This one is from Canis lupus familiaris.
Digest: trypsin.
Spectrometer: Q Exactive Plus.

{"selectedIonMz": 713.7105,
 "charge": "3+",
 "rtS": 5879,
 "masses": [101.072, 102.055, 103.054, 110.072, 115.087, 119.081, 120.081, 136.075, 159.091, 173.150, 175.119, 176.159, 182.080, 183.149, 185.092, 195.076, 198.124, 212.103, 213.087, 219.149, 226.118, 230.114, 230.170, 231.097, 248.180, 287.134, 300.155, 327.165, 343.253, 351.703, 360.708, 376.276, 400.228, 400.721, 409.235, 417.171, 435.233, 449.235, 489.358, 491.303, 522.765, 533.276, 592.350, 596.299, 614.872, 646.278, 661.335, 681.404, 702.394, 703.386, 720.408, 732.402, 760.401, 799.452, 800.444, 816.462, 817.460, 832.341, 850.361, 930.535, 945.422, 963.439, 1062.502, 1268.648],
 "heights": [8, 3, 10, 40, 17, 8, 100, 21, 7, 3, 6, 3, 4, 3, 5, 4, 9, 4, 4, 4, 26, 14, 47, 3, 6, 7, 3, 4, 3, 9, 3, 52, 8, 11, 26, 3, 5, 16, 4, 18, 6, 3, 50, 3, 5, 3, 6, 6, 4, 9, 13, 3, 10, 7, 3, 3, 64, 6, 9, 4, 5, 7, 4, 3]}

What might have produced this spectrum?
  TQGFTEDAIVFLPQTDK[TMT6plex] (confidence 99%)

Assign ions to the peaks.
immonium F at 120.081 | y5 at 817.460 | y1 at 376.276 | y3 at 592.350 | intact tag at 230.170 | internal PQ at 226.118 | y5++ at 409.235 | y2 at 491.303 | b2 at 230.114 | y4 at 720.408 | y5-NH3++ at 400.721 | b8 at 850.361 | internal PQ-CO at 198.124 | y4-NH3 at 703.386 | y4-H2O++ at 351.703 | y5-H2O++ at 400.228 | immonium Q at 101.072 | y5-H2O at 799.452 | b9 at 963.439 | b3 at 287.134 | b8-H2O at 832.341 | b9-H2O at 945.422 | internal PQT at 327.165 | b2-NH3 at 213.087 | b10 at 1062.502 | y4-H2O at 702.394 | b2-H2O at 212.103 | b6-H2O at 646.278 | internal DAI at 300.155 | internal TE at 231.097 | immonium E at 102.055 | y4++ at 360.708

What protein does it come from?
Prostaglandin-H2 D-isomerase (PTGDS, Q9XS65), residues 169 to 185 (shared; other genes: 4).

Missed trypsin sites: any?
The peptide contains none.

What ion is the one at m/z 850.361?
That's b8 at m/z 850.361, in other words the first 8 residues (TQGFTEDA), charge 1+.